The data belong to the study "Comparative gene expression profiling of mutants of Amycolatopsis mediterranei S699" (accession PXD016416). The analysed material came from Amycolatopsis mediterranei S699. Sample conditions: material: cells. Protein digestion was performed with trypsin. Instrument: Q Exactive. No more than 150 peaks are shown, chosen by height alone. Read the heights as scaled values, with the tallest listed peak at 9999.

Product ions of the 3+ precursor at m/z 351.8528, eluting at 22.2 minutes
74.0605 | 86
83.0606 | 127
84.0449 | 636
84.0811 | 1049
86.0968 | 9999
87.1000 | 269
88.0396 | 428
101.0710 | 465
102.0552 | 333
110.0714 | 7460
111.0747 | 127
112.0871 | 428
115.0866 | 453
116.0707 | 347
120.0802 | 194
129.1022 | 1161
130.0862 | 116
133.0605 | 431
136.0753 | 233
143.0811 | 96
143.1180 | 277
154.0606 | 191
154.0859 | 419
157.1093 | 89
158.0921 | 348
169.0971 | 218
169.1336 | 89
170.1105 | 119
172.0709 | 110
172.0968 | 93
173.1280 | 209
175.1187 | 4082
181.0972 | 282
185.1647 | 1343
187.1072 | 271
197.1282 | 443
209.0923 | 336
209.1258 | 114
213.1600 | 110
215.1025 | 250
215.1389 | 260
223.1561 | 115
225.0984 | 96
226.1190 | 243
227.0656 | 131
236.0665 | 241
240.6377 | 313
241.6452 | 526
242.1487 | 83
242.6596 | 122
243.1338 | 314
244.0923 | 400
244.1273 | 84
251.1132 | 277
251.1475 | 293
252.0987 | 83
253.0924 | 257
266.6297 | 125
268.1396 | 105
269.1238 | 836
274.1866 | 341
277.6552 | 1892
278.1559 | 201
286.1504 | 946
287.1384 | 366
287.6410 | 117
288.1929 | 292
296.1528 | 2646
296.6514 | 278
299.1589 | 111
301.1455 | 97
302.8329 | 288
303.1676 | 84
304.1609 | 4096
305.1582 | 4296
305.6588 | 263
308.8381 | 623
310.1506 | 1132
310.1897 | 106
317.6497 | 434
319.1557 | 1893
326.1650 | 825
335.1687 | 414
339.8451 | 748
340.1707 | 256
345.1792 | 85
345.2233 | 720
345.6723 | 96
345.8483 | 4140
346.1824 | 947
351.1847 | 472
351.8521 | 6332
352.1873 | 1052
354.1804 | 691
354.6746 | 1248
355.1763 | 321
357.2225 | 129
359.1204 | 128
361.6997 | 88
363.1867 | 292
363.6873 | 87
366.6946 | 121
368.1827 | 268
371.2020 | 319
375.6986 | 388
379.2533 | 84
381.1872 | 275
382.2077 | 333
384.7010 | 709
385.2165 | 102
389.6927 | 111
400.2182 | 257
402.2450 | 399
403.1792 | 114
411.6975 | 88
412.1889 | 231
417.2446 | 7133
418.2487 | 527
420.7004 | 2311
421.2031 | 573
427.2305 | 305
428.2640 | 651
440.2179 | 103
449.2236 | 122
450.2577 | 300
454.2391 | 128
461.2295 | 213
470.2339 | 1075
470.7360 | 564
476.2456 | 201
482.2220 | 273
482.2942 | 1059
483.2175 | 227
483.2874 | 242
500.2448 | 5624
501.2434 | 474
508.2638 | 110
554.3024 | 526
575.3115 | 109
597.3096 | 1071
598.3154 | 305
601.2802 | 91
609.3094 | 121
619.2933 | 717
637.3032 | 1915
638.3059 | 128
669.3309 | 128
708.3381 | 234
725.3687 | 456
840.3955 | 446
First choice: ERVDHLER (0.99)
Molecular formula: C43H72N16O15
Calculated monoisotopic mass: 1052.5363 Da
Intensity explained: 65%
Bond coverage: 7 of 7
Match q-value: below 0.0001
From protein: Coenzyme F420-dependent N5,N10-methenyltetrahydromethanopterin reductase (RAM_47445, A0A9R0UFI4)
Protein positions: 107-114
Observed mass: 1052.537 Da
Ion assignments: 175.1187 is y1, 304.1609 is y2, 417.2446 is y3, 209.1258 is y3^2, 554.3024 is y4, 277.6552 is y4^2, 669.3309 is y5, 335.1687 is y5^2, 384.7010 is y6^2, 308.8381 is y7^3, 286.1504 is b2, 385.2165 is b3, 500.2448 is b4, 637.3032 is b5, 319.1557 is b5^2, 375.6986 is b6^2, 440.2179 is b7^2, 157.1093 is y1-H2O, 158.0921 is y1-NH3, 400.2182 is y3-NH3, 326.1650 is y5-H2O^2, 454.2391 is y7-NH3^2, 268.1396 is b2-H2O, 269.1238 is b2-NH3, 483.2175 is b4-NH3, 619.2933 is b5-H2O, 310.1506 is b5-H2O^2, 366.6946 is b6-H2O^2, 102.0552 is a1, 357.2225 is a3, 609.3094 is a5, 345.8483 is precursor-H2O^3, 351.8521 is precursor^3, 187.1072 is int(VD-CO), 215.1025 is int(VD), 215.1389 is int(LE-CO), 223.1561 is int(HL-CO), 225.0984 is int(DH-CO), 243.1338 is int(LE), 251.1475 is int(HL), 253.0924 is int(DH), 371.2020 is int(RVD), 508.2638 is int(RVDH), 84.0449 is immonium E-H2O, 86.0968 is immonium L/I, 88.0396 is immonium D, 110.0714 is immonium H, 112.0871 is immonium R-NH3, 87.1000 is immonium L/I isotope, 111.0747 is immonium H isotope, 278.1559 is y4^2 isotope, 346.1824 is precursor-H2O^3 isotope, 352.1873 is precursor^3 isotope, 418.2487 is y3 isotope, 501.2434 is b4 isotope, 638.3059 is b5 isotope